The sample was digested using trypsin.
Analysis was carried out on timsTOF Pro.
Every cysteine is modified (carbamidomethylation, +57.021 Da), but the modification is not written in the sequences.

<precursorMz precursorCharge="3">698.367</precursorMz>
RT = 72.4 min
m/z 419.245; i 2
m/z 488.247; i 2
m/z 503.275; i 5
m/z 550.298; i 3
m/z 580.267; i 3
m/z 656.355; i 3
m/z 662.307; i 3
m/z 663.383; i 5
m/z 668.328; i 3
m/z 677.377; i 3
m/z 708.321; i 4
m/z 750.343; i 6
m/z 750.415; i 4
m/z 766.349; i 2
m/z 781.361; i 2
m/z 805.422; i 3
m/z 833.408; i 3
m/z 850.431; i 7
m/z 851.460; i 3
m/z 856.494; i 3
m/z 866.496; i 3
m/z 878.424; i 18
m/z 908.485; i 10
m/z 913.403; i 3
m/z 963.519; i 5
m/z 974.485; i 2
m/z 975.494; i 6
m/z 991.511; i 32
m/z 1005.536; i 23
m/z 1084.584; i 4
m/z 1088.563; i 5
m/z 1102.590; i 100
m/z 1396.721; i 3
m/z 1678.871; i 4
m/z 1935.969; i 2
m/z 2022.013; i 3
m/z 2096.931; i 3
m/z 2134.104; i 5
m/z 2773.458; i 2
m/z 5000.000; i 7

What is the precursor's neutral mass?
The neutral mass is 2092.079 Da, from (m/z − 1.00728) × 3.

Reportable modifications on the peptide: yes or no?
No reportable modification.

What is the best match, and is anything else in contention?
WQQHQGLLPPGTSIDLFR
Confidence: secure

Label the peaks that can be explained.
1102.590 y10, 991.511 b8, 1005.536 y9, 878.424 b7, 908.485 y8, 850.431 a7, 1088.563 b9, 663.383 y5, 503.275 y9 2+, 963.519 a8, 1084.584 y10-H2O, 750.415 y6, 708.321 b5, 851.460 y7, 580.267 b4, 550.298 y4, 974.485 b8-NH3